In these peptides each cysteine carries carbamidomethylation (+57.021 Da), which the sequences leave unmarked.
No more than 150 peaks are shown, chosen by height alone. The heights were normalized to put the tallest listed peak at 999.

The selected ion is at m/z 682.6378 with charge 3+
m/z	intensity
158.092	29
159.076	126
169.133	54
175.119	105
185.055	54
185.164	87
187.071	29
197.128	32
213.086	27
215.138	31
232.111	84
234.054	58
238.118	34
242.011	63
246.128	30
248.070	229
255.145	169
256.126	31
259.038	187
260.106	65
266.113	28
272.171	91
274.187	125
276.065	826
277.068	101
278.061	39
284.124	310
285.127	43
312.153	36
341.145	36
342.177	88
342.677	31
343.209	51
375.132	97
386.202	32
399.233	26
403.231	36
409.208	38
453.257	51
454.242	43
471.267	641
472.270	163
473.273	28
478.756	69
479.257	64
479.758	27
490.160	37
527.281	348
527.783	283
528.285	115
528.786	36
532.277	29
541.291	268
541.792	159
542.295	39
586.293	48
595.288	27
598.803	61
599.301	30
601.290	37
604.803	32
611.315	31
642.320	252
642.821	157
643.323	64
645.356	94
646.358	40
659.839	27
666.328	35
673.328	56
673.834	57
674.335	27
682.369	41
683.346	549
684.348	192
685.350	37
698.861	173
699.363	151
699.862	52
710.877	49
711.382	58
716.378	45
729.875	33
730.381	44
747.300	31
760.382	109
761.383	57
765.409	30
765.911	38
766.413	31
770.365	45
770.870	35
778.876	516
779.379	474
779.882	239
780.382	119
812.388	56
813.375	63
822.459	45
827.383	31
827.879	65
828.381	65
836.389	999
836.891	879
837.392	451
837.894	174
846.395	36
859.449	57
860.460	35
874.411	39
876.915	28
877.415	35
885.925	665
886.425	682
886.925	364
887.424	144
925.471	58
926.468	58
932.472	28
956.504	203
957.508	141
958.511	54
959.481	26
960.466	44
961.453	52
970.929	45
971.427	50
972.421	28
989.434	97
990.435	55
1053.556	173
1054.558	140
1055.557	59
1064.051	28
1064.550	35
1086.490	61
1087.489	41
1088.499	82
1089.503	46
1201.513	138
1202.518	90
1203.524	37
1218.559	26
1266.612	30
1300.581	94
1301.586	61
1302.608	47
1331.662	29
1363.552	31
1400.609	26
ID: DCVDCLSDRLEPDQAPR, 99%
PTMs: only the fixed ones | Calculated mass: 2044.8942 Da | Precursor mass error: -1.3 ppm | Matched intensity: 62% | Protein's organism: Ruegeria pomeroyi
Assignments: y1-NH3 158.092, y1 175.119, int PD 213.086, int CV-CO 232.111, a2 248.070, y2-NH3 255.145, int CV 260.106, y2 272.171, b2 276.065, b2 isotope 277.068, int PDQ 341.145, y6++ 342.177, y6++ isotope 342.677, y3 343.209, b3 375.132, int RLE 399.233, y4-H2O 453.257, y4-NH3 454.242, y4 471.267, y4 isotope 472.270, y4 2nd isotope 473.273, b4 490.160, y9++ 541.291, y9++ isotope 541.792, y9++ 2nd isotope 542.295, y5 586.293, y10++ 598.803, y10++ isotope 599.301, y11++ 642.320, y11++ isotope 642.821, y11++ 2nd isotope 643.323, y12++ 698.861, y12++ isotope 699.363, y12++ 2nd isotope 699.862, y13-NH3++ 770.365, y13-NH3++ isotope 770.870, y13++ 778.876, y13++ isotope 779.379, y13++ 2nd isotope 779.882, y13++ 3rd isotope 780.382, y7 812.388, y14-H2O++ 827.383, y14-NH3++ 827.879, y14-NH3++ isotope 828.381, y14++ 836.389, y14++ isotope 836.891, y14++ 2nd isotope 837.392, y14++ 3rd isotope 837.894, y15-H2O++ 876.915, y15-NH3++ 877.415, y15++ 885.925, y15++ isotope 886.425, y15++ 2nd isotope 886.925, y15++ 3rd isotope 887.424, y8 925.471, y8 isotope 926.468, y11-NH3 1266.612, b11 1363.552
Likely interfering peptide: VLKGEAPNTERPGAHLPPVDLEEVR/4 at m/z 681.62, with y2 274.187, y3 403.231, y5 645.356, y6 760.382, y7 859.449, y8 956.504, y9 1053.556

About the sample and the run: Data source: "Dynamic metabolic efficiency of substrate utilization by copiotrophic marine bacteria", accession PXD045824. The study's record names Alteromonas macleodii and Ruegeria pomeroyi DSS-3. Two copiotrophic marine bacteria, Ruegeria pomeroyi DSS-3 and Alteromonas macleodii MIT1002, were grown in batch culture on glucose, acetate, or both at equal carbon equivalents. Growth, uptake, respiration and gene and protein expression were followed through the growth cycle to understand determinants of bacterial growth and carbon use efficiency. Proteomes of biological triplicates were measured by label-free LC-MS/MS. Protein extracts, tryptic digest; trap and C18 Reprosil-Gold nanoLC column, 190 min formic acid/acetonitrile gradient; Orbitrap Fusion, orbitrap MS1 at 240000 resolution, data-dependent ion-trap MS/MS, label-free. Conditions of this sample: strain: DSS-3; material: cells; medium: acetate. The proteins underwent trypsin digestion. Mass spectrometer used: Orbitrap Fusion.